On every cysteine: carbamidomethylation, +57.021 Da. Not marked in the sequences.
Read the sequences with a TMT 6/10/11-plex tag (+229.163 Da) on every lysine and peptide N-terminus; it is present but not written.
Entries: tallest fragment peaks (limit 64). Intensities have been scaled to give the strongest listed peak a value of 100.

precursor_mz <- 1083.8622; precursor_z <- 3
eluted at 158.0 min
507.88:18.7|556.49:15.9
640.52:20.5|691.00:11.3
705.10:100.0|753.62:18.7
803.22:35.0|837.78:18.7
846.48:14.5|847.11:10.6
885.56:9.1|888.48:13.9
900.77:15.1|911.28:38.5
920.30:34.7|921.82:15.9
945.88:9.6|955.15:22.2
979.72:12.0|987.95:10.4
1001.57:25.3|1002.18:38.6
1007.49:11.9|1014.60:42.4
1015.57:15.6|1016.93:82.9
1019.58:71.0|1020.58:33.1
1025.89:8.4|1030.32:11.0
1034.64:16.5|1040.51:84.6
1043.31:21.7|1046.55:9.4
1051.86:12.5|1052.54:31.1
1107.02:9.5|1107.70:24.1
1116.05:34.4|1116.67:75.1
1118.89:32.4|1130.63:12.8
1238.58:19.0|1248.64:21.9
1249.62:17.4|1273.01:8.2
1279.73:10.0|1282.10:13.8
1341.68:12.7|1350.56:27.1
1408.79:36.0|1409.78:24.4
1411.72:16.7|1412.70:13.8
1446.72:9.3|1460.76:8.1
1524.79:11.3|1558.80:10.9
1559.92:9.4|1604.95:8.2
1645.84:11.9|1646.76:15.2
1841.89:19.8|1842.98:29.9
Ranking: {"ERPGSEEPPAEPVSFYTQPFSHYGQAL": "high, 99%"}
Theoretical neutral mass: 3248.5617 Da
Error: +0.9 ppm
Matched intensity: 72%
Cleavages seen: 15 of 26
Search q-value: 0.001
Protein: Aminopeptidase B (RNPEP, Q9H4A4)
Position in protein: 96-122
Residues whose order the peaks leave open: E1-E6, P9-A10, T17-Q18, P19-H22, G24-Q25
Fragment matches:
507.88:18.7 [b7²⁺]|556.49:15.9 [b8²⁺]
640.52:20.5 [b10²⁺]|691.00:11.3 [unassigned]
705.10:100.0 [b11²⁺]|753.62:18.7 [b12²⁺]
803.22:35.0 [b13²⁺]|837.78:18.7 [unassigned]
846.48:14.5 [b14²⁺]|847.11:10.6 [unassigned]
885.56:9.1 [b6]|888.48:13.9 [unassigned]
900.77:15.1 [b22³⁺]|911.28:38.5 [b15-H2O²⁺]
920.30:34.7 [b15²⁺]|921.82:15.9 [y16²⁺]
945.88:9.6 [unassigned]|955.15:22.2 [b23³⁺]
979.72:12.0 [unassigned]|987.95:10.4 [unassigned]
1001.57:25.3 [b16²⁺ or y9-H2O]|1002.18:38.6 [unassigned]
1007.49:11.9 [unassigned]|1014.60:42.4 [b7]
1015.57:15.6 [b7+i]|1016.93:82.9 [b25³⁺]
1019.58:71.0 [y9]|1020.58:33.1 [y9+i]
1025.89:8.4 [unassigned]|1030.32:11.0 [unassigned]
1034.64:16.5 [unassigned]|1040.51:84.6 [b26³⁺]
1043.31:21.7 [b17-H2O²⁺]|1046.55:9.4 [unassigned]
1051.86:12.5 [unassigned]|1052.54:31.1 [unassigned]
1107.02:9.5 [unassigned]|1107.70:24.1 [unassigned]
1116.05:34.4 [b18²⁺]|1116.67:75.1 [unassigned]
1118.89:32.4 [y20²⁺]|1130.63:12.8 [y10-NH3]
1238.58:19.0 [b20²⁺ or y22-H2O²⁺]|1248.64:21.9 [y11]
1249.62:17.4 [y11+i]|1273.01:8.2 [unassigned]
1279.73:10.0 [b10]|1282.10:13.8 [b21²⁺ or y23-H2O²⁺]
1341.68:12.7 [unassigned]|1350.56:27.1 [b22²⁺]
1408.79:36.0 [b11]|1409.78:24.4 [b11+i]
1411.72:16.7 [y12]|1412.70:13.8 [y12+i]
1446.72:9.3 [unassigned]|1460.76:8.1 [unassigned]
1524.79:11.3 [unassigned]|1558.80:10.9 [y13]
1559.92:9.4 [unassigned]|1604.95:8.2 [b13]
1645.84:11.9 [y14]|1646.76:15.2 [y14+i]
1841.89:19.8 [y16]|1842.98:29.9 [unassigned]

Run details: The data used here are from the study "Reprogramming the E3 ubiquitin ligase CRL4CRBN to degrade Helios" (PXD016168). The biological source of the sample is Homo sapiens. Cleavage enzyme: trypsin. These are CID spectra acquired on Orbitrap Fusion Lumos. Fragment tolerance: 0.5 m/z.